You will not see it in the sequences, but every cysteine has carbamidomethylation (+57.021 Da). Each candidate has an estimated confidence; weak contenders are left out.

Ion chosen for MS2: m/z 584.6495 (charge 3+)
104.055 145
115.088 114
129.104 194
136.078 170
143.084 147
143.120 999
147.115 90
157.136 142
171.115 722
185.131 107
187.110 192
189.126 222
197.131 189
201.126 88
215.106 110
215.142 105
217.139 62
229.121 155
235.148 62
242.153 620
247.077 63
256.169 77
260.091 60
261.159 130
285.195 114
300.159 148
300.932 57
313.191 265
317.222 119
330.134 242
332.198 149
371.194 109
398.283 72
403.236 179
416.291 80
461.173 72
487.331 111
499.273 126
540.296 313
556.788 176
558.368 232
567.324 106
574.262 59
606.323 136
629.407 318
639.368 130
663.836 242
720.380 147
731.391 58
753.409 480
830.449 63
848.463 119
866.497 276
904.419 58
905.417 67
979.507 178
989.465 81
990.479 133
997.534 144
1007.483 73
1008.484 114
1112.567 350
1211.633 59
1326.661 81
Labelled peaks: a2 = 143.12, b2 = 171.12, b3 = 242.15, y8 = 753.41, y11 = 1112.57, y6 = 540.30, y9 = 866.50, b4 = 313.19, internal DVD = 330.13, y13²⁺ = 663.84, y1-H2O = 129.10, y2-NH3 = 187.11, y5 = 403.24, y11²⁺ = 556.79, internal LD = 229.12, y4 = 332.20, internal ALD = 300.16, y14²⁺ = 720.38, internal AA = 143.08, Imm-M = 104.06, y10 = 997.53, internal LA-CO = 157.14, y12²⁺ = 606.32, y3 = 261.16, y7 = 639.37, y10²⁺ = 499.27, a4 = 285.20, internal AA-CO = 115.09, internal DV = 215.11, internal LA = 185.13, y1 = 147.12, internal LD-CO = 201.13, y13 = 1326.66, internal LAA = 256.17, internal DVDM = 461.17, internal DM = 247.08, y12 = 1211.63
Peptide call: GLAALDVDMINVHAAGGK, probability 99%
Mods: none | Molecular formula: C75H126N22O24S | Calculated mass: 1750.9036 Da | Precursor error: +13.2 ppm | Observed mass: 1750.927 Da | Order not shown by the fragments: G1-L2
Probably mixed in: EIDKVYSGDIAAAVGLK [z=3] - y3 = 317.22, y4 = 416.29, y5 = 487.33, y6 = 558.37, y7 = 629.41, b9 = 1007.48

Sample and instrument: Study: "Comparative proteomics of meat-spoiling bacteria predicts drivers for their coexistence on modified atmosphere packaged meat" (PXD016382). Sample details: material: bacterial cells; medium: meat simulation medium; time: exponential growth phase. The digest was prepared with trypsin. These are HCD spectra acquired on Q Exactive HF-X.